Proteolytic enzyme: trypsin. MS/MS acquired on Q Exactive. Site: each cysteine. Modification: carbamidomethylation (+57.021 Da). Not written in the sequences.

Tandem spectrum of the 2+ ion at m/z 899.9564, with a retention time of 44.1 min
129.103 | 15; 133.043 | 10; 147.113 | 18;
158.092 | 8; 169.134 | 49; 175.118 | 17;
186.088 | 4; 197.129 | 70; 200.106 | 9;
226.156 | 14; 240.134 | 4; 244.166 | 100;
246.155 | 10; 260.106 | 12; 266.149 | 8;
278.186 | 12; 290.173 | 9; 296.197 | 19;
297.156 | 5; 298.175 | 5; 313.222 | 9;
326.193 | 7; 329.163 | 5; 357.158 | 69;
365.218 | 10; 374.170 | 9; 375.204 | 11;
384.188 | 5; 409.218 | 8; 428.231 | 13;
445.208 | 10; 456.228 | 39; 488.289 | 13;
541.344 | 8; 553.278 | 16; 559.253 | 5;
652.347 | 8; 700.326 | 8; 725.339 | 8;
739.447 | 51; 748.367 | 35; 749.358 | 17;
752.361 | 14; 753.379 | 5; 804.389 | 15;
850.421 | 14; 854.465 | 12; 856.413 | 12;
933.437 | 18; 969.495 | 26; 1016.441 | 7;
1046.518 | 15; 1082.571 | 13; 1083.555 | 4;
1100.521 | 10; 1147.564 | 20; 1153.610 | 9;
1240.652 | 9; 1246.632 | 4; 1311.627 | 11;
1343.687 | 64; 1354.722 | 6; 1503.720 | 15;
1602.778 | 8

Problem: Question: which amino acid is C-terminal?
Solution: K, lysine.

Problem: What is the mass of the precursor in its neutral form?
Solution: 1797.898 Da; that is (m/z − 1.00728) times 2.

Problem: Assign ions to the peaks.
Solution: 147.113 = y(1), 244.166 = y(2), 375.204 = y(3), 488.289 = y(4), 804.389 = y(8), 933.437 = y(9), 1046.518 = y(10), 1147.564 = y(11), 1246.632 = y(12), 1343.687 = y(13), 1503.720 = y(14), 752.361 = y(14)++, 1602.778 = y(15), 850.421 = y(16)++, 197.129 = b(2), 296.197 = b(3), 456.228 = b(4), 553.278 = b(5), 652.347 = b(6), 1311.627 = b(13), 129.103 = y(1)-H2O, 226.156 = y(2)-H2O, 278.186 = b(3)-H2O, 169.134 = a(2), 428.231 = a(4), 260.106 = internal VC, 298.175 = internal PVT, 357.158 = internal PVC, 133.043 = immonium C(cam)

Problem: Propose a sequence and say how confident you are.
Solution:
1. VPVCPVTIEGSGDLMPK (99%)